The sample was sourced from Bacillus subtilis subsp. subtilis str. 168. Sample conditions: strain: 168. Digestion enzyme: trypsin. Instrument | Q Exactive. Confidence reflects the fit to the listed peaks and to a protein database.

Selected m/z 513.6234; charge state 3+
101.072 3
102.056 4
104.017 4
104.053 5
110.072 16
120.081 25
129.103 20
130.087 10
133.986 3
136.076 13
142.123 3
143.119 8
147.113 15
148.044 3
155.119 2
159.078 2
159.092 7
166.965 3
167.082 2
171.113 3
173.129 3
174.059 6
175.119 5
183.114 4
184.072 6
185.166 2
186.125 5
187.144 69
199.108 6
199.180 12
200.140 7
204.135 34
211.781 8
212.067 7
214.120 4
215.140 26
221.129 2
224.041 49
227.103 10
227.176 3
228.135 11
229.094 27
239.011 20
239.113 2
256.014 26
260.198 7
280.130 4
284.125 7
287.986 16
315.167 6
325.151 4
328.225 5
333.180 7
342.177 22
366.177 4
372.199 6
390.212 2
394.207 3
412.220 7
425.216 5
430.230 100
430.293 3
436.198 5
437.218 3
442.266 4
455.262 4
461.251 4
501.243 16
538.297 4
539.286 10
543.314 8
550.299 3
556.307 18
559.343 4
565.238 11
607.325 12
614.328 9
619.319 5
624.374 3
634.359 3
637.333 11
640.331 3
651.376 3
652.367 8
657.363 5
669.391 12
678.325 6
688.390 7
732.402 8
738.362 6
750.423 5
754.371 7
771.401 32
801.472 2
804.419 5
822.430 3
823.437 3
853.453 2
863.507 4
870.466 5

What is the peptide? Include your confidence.
  TLLNNLVNNLPEGK 0.99

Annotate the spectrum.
[(102.056, "E immonium"), (129.103, "y1-H2O"), (130.087, "y1-NH3"), (147.113, "y1"), (186.125, "y2-H2O"), (187.144, "a2"), (199.108, "internal PE-CO"), (199.180, "internal LL-CO"), (200.140, "internal LN-CO"), (204.135, "y2"), (214.120, "internal VN"), (215.140, "b2"), (227.103, "internal PE"), (227.176, "internal LL"), (228.135, "internal LN"), (229.094, "internal NN"), (284.125, "internal PEG"), (315.167, "y3-H2O"), (328.225, "b3"), (333.180, "y3"), (342.177, "internal LNN"), (412.220, "y4-H2O"), (430.230, "y4"), (442.266, "b4"), (455.262, "internal LLNN"), (538.297, "b5-H2O"), (539.286, "b5-NH3"), (543.314, "y5"), (556.307, "b5"), (640.331, "y6-NH3"), (651.376, "b6-H2O"), (652.367, "b6-NH3"), (657.363, "y6"), (669.391, "b6"), (754.371, "y7-NH3"), (771.401, "y7"), (853.453, "y8-NH3"), (870.466, "y8")]

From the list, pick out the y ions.
y1, y2, y3, y4, y5, y6, y7 and y8.

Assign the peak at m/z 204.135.
m/z 204.135, ion y2, the last 2 residues (GK), charge 1+.